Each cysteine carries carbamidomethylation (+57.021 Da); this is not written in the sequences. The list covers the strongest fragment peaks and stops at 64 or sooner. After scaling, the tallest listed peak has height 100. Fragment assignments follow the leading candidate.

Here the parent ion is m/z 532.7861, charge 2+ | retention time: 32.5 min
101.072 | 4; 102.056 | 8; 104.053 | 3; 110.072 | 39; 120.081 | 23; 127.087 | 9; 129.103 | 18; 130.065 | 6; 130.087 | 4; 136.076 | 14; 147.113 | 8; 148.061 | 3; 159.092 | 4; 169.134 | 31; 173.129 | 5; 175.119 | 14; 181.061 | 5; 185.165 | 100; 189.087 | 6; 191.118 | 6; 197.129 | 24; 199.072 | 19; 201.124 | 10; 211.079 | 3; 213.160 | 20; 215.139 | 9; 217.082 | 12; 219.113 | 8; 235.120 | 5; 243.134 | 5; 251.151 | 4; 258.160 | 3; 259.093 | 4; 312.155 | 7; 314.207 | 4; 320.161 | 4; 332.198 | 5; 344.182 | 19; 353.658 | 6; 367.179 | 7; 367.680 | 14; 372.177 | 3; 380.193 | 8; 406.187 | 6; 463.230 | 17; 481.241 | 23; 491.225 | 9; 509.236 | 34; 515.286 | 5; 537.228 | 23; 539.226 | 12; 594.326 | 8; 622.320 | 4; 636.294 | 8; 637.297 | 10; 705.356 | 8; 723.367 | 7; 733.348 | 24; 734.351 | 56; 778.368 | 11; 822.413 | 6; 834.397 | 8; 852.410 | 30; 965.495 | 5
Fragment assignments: {"102.056": "immonium E", "110.072": "immonium H", "148.061": "y1", "185.165": "a2", "213.160": "b2", "314.207": "a3", "344.182": "y3", "372.177": "int(IEE)", "380.193": "int(EIH)", "463.230": "y4-H2O", "481.241": "y4", "509.236": "int(EEIH)", "594.326": "y5", "705.356": "y6-H2O", "723.367": "y6", "834.397": "y7-H2O", "852.410": "y7", "965.495": "y8"}
Candidate: VIEEIHPVE - 99%
Modified residues: none | Formula: C48H77N11O16 | Theoretical neutral mass: 1063.5550 Da | Explained intensity: 42% | Backbone bonds with an ion: 7 of 8 | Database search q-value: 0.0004 | Specificity: one end was not made by the enzyme | Order not fixed by the main ion series: P7-V8

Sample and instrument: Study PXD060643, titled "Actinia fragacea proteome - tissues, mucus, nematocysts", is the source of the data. Taxonomy: Actinia fragacea. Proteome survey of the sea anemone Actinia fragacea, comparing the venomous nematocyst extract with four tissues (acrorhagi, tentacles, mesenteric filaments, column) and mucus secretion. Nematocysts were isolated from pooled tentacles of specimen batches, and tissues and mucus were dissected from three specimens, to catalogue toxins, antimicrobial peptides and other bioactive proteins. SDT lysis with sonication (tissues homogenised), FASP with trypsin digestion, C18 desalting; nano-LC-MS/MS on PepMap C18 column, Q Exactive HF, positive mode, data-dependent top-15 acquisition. Recorded for this sample: extract: SDT buffer protein extract, trypsin digest. The peptides result from digestion with trypsin. Note that the data were acquired on Q Exactive HF with HCD fragmentation.